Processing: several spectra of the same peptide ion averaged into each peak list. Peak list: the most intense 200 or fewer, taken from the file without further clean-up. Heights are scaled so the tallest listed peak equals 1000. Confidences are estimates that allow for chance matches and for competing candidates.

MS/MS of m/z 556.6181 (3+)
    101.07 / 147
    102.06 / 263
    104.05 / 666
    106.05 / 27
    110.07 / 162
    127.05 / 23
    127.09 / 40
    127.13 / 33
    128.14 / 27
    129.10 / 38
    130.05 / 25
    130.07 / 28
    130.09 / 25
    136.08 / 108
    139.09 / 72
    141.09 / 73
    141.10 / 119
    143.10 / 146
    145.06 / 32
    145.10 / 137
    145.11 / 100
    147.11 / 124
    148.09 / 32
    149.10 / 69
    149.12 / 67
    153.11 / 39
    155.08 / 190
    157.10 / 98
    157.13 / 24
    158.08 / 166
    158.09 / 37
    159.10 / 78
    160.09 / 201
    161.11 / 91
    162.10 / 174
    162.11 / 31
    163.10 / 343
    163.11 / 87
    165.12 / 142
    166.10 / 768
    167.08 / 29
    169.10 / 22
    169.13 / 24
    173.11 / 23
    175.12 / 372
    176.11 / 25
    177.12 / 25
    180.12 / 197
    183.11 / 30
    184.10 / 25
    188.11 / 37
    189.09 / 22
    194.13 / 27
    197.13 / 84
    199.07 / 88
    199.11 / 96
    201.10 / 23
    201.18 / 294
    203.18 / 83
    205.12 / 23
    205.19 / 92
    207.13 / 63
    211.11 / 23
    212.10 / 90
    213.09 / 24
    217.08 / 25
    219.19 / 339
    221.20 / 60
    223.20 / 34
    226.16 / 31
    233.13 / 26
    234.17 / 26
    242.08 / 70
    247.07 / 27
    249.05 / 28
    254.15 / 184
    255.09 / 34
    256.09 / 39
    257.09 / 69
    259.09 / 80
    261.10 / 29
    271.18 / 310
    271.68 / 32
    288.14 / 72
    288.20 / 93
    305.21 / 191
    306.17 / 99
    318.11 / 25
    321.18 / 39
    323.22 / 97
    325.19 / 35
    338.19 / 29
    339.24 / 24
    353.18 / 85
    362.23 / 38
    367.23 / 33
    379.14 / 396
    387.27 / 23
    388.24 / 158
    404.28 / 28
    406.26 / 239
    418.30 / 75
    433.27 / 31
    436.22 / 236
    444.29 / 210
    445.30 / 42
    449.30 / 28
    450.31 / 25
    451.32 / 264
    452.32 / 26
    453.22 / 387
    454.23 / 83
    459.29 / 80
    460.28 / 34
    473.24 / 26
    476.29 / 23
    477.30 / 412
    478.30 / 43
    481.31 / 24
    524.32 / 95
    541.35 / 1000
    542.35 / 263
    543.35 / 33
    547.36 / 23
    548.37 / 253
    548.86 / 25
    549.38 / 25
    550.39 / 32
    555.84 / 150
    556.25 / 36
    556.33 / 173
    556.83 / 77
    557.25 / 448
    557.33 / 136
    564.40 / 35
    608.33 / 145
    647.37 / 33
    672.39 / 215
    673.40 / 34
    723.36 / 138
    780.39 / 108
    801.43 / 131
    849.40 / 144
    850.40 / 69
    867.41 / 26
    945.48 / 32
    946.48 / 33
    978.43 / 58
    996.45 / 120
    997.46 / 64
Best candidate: [iTRAQ8plex]-TAMDGSEMPGVIR
Reliability: 0.99
Elemental formula: C62[13C]7H118N19[15N]O23S2
Backbone bonds with an ion: 12 of 12
Protein's organism: Escherichia coli
Ion assignments: y1 = 175.12, y2 = 288.20, y3 = 387.27, y4 = 444.29, y5 = 541.35, y5^2 = 271.18, y6 = 672.39, y7 = 801.43, y9 = 945.48, y9^2 = 473.24, b1 = 406.26, b2 = 477.30, b3 = 608.33, b4 = 723.36, b5 = 780.39, b6 = 867.41, b7 = 996.45, y1-NH3 = 158.09, y5-NH3 = 524.32, y8-NH3^2 = 436.22, b2-H2O = 459.29, b6-H2O = 849.40, b7-H2O = 978.43, a2 = 449.30, internal PGV = 254.15, internal AMD = 318.11, internal PGVI = 367.23, immonium E = 102.06, immonium M = 104.05, whole tag = 305.21, y5^2 iso1 = 271.68, y4 iso1 = 445.30, b2-H2O iso1 = 460.28, b2 iso1 = 478.30, y5 iso1 = 542.35, y5 iso2 = 543.35, y6 iso1 = 673.40, b6-H2O iso1 = 850.40, y9 iso1 = 946.48, b7 iso1 = 997.46

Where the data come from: The biological source of the sample is Escherichia coli. Ion dissociation was performed by HCD.